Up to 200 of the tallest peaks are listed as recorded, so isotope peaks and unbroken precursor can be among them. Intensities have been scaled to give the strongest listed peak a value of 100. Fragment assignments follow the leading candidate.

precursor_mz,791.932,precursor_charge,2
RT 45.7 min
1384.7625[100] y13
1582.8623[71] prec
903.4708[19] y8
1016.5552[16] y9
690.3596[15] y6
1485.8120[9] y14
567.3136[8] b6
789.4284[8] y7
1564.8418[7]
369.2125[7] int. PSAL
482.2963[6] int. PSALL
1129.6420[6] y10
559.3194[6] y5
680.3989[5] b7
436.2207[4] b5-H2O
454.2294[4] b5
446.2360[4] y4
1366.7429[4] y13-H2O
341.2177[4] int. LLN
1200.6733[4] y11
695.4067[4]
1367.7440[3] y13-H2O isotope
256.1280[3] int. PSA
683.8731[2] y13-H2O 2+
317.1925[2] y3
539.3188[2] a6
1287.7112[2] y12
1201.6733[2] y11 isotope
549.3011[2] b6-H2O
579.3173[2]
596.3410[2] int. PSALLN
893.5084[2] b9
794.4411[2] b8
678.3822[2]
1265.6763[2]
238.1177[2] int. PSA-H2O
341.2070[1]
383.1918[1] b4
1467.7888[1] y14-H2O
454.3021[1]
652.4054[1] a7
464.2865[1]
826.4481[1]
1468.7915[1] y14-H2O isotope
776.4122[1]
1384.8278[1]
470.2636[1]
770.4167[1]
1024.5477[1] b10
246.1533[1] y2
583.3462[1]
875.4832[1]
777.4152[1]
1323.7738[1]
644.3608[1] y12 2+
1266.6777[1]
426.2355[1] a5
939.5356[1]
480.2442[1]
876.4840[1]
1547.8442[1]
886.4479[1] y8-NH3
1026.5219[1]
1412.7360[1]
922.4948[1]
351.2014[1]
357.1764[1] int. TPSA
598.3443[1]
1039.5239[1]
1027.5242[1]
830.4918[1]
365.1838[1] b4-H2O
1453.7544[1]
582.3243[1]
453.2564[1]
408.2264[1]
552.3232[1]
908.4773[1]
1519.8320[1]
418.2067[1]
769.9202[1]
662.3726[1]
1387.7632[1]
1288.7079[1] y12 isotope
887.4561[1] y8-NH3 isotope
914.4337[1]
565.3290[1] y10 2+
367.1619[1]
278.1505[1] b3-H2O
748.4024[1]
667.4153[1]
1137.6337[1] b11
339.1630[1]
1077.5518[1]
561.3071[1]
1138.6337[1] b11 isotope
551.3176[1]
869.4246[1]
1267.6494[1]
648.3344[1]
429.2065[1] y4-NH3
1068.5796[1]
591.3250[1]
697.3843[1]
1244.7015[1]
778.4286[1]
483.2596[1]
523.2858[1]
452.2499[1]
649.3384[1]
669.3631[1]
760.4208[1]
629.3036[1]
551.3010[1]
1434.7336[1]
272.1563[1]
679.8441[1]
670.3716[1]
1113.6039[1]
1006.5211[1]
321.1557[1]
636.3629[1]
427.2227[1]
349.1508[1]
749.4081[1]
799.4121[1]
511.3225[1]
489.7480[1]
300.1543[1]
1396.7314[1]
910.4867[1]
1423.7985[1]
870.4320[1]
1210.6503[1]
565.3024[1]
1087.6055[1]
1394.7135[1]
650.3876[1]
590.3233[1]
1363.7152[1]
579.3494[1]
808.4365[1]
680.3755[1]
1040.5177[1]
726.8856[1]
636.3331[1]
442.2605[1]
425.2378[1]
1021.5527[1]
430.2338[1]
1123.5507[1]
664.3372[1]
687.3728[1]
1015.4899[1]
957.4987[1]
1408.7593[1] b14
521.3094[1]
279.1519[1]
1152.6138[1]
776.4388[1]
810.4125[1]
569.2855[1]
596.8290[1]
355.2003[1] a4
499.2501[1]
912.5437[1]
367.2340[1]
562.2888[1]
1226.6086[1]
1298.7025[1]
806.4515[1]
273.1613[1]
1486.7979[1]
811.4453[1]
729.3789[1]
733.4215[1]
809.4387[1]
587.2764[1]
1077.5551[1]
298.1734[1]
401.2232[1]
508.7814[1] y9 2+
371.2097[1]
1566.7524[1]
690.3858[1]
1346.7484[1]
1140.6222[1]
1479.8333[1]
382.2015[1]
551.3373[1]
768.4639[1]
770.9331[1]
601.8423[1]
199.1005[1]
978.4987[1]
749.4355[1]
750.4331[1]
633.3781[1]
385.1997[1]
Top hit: PTPSALLNVMIEAAR
Confidence in the match: 0.99
Calculated mass: 1581.8549 Da
Bond coverage: 14 of 14
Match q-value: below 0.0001
Protein match: Inositol-1-monophosphatase (CCNA_03378, A0A0H3CD45)
Protein positions: 2-16
Protein's organism: Caulobacter vibrioides
Observed mass: 1581.849 Da
Residues whose order the peaks leave open: none

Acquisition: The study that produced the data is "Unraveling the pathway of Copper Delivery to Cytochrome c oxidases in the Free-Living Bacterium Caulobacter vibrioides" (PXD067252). The sample was prepared from Caulobacter vibrioides NA1000. Conditions of this sample: strain: NA1000; material: whole cells. Proteins were digested with trypsin. Instrument of acquisition: timsTOF Pro.